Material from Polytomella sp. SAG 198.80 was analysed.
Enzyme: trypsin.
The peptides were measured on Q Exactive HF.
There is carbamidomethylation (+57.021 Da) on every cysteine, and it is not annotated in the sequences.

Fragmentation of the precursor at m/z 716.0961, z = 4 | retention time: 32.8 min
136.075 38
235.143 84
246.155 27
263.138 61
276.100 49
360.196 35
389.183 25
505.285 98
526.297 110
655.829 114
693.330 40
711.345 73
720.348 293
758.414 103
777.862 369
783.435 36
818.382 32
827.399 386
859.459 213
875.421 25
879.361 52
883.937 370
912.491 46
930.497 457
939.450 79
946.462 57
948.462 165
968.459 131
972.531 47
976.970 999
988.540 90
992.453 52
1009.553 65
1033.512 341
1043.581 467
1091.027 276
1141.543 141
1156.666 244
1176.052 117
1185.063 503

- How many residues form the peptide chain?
  It has 25 residues.

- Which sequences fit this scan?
  YVVMSTDLGELVDEGEDNRHKVEAR
Est. probability: 99%
Next best: none found

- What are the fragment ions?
  246.16 is y2+ +AR; 1009.55 is y8+; 505.29 is y8++; 655.83 is y11++ +GED; 720.35 is y12++ +E; 777.86 is y13++ +D; 827.40 is y14++ +V; 883.94 is y15++ +L; 948.46 is y16++ +E; 976.97 is y17++ +G; 1033.51 is y18++ +L; 1091.03 is y19++ +D; 1141.54 is y20++ +T; 1185.06 is y21++ +S; 263.14 is b2+ +YV; 711.35 is y12-H2O++; 875.42 is y15-NH3++; 939.45 is y16-H2O++; 968.46 is y17-NH3++; 1176.05 is y21-H2O++; 235.14 is a2+; 136.08 is imm. Y

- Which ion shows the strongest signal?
  m/z 976.970 is identified as y17++, representing the last 17 residues (GELVDEGEDNRHKVEAR), charge 2+.

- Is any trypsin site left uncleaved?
  2 found, after R19 and K21.

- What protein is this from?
  UspA domain-containing protein (PPAR00522_LOCUS14004, A0A7S0VC41, Polytomella parva), residues 44 to 68.